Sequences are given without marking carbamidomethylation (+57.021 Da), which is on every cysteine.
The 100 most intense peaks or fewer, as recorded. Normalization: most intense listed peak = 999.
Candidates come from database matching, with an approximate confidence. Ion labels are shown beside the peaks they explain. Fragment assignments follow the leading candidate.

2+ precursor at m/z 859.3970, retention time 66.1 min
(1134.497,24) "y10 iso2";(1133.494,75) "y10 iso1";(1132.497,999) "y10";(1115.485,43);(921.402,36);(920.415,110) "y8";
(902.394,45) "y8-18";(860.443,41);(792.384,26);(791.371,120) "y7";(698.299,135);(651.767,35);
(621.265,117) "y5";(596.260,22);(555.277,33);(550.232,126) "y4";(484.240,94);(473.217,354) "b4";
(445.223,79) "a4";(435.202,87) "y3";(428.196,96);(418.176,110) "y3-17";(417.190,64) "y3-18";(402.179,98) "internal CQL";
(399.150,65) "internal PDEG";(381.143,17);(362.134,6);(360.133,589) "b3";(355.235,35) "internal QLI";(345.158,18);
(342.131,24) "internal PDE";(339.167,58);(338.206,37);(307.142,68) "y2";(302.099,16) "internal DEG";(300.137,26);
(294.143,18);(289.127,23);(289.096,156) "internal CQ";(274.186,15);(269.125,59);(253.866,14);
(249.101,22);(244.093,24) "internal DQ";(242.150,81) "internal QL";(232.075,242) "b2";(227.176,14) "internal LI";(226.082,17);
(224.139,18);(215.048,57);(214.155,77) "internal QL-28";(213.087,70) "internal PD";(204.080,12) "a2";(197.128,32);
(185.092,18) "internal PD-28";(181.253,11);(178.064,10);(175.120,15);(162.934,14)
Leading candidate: ACQLIPDEGLADQCK (99%)
Chemical formula: C70H116N20O26S2 | Theoretical neutral mass: 1716.7811 Da | Precursor mass error: -1.0 ppm | Explained intensity: 79% | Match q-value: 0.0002 | Observed mass: 1716.779 Da | Residues whose order the peaks leave open: A1-C2, P6-D7, G9-L10, C14-K15

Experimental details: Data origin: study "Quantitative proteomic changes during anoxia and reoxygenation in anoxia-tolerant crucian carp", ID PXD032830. Experimental condition: organism: Carassius carassius. Digested with trypsin. Analysis was carried out on Q Exactive.